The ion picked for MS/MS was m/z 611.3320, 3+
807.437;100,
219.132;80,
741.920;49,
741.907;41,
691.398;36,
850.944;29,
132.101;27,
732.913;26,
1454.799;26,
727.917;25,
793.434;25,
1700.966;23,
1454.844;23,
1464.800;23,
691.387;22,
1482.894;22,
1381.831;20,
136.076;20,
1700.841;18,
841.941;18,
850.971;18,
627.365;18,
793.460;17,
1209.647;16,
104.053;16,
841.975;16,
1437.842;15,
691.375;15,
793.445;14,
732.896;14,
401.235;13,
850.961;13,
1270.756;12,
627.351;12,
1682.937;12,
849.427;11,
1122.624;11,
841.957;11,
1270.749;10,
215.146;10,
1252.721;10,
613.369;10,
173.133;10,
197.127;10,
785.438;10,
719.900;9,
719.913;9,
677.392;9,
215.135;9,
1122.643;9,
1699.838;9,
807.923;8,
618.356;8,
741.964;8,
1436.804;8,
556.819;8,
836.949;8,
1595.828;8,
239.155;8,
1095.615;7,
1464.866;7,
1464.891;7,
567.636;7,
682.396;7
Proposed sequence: EIQPFRRAAAIQTMSL
Estimated probability: 90%
Modifications: none; Chemical formula: C80H134N24O23S; Monoisotopic mass: 1830.9774 Da; Precursor error: -1.8 ppm; Matched intensity: 39%; Protein: Semaphorin-7A (SEMA7A, O75326); Residues: 455-470; Species: Homo sapiens; Order not fixed by the main ion series: E1-I11
Peaks accounted for:
- 807.437: b14(2+)
- 219.132: y2
- 741.907: b13(2+)
- 850.944: b15(2+)
- 132.101: y1
- 732.913: b13-H2O(2+)
- 1464.800: b13-H2O
- 691.387: b12(2+)
- 841.941: b15-H2O(2+)
- 627.365: b11(2+)
- 104.053: imm. M
- 1122.624: b10-H2O
- 215.135: a2
- 618.356: b11-H2O(2+)
- 1595.828: b14-H2O

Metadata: Taxon: Homo sapiens. Sample details: run type: fraction series; strain: IHW09004; material: HLA-homozygous B lymphoblastoid cells; medium: RPMI with 15% fetal bovine serum and sodium pyruvate; extract: HLA-DQ-bound peptides (SPVL3 antibody affinity eluate); fraction: RP-HPLC fraction 22. Prep note: protease digestion skipped. Data were collected on TripleTOF 5600.